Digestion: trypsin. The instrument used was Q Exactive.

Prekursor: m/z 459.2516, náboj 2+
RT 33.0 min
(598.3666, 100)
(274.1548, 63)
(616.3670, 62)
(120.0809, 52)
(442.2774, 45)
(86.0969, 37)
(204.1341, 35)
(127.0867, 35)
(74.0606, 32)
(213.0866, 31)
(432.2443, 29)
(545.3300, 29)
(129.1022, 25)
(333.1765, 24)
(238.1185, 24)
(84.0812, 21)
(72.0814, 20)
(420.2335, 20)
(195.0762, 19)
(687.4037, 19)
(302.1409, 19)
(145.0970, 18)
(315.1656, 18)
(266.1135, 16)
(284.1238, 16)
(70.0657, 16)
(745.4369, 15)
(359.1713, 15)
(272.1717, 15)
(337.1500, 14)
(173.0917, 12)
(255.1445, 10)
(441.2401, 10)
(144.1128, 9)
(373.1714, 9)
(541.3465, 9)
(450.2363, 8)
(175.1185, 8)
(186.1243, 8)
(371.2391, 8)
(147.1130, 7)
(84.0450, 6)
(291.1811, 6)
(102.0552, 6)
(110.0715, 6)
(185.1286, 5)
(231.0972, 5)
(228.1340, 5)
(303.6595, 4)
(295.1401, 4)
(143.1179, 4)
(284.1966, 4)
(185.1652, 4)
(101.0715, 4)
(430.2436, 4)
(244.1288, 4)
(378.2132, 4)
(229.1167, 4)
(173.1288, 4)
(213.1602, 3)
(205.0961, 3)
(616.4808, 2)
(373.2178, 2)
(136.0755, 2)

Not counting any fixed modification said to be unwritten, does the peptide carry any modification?
Yep: acetylation on the N-terminus.

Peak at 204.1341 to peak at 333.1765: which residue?
Spacing 129.0424 -> glutamate (E), residue mass 129.0426.

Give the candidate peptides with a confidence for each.
[+42.0106]-STAALVEGK
Estimated confidence: 0.99

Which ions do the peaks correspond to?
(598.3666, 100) unknown
(274.1548, 63) unknown
(616.3670, 62) y6
(120.0809, 52) unknown
(442.2774, 45) unknown
(86.0969, 37) immonium L/I
(204.1341, 35) y2
(127.0867, 35) unknown
(74.0606, 32) immonium T
(213.0866, 31) b2-H2O
(432.2443, 29) y4
(545.3300, 29) y5
(129.1022, 25) y1-H2O
(333.1765, 24) y3
(238.1185, 24) unknown
(84.0812, 21) immonium K-NH3
(72.0814, 20) immonium V
(420.2335, 20) unknown
(195.0762, 19) unknown
(687.4037, 19) y7
(302.1409, 19) unknown
(145.0970, 18) int. TA-CO
(315.1656, 18) y3-H2O
(266.1135, 16) unknown
(284.1238, 16) b3-H2O
(70.0657, 16) unknown
(745.4369, 15) unknown
(359.1713, 15) unknown
(272.1717, 15) unknown
(337.1500, 14) unknown
(173.0917, 12) int. TA
(255.1445, 10) unknown
(441.2401, 10) unknown
(144.1128, 9) unknown
(373.1714, 9) b4
(541.3465, 9) unknown
(450.2363, 8) unknown
(175.1185, 8) unknown
(186.1243, 8) y2-H2O
(371.2391, 8) unknown
(147.1130, 7) y1
(84.0450, 6) immonium E-H2O
(291.1811, 6) unknown
(102.0552, 6) a1
(110.0715, 6) unknown
(185.1286, 5) int. AL
(231.0972, 5) b2
(228.1340, 5) unknown
(303.6595, 4) unknown
(295.1401, 4) unknown
(143.1179, 4) unknown
(284.1966, 4) int. ALV
(185.1652, 4) int. LV-CO
(101.0715, 4) unknown
(430.2436, 4) unknown
(244.1288, 4) int. TAA
(378.2132, 4) unknown
(229.1167, 4) int. VE
(173.1288, 4) unknown
(213.1602, 3) int. LV
(205.0961, 3) unknown
(616.4808, 2) unknown
(373.2178, 2) unknown
(136.0755, 2) unknown

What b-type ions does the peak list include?
b2 and b4.

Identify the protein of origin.
ATP synthase subunit beta (atpD, P42468, Burkholderia cepacia), residues 2 to 10; number of other genes with the same peptide: 1.

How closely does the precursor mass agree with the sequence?
From the calculated m/z, 459.2506, an error of +2.3 ppm follows.

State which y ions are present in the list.
y1, y2, y3, y4, y5, y6 and y7.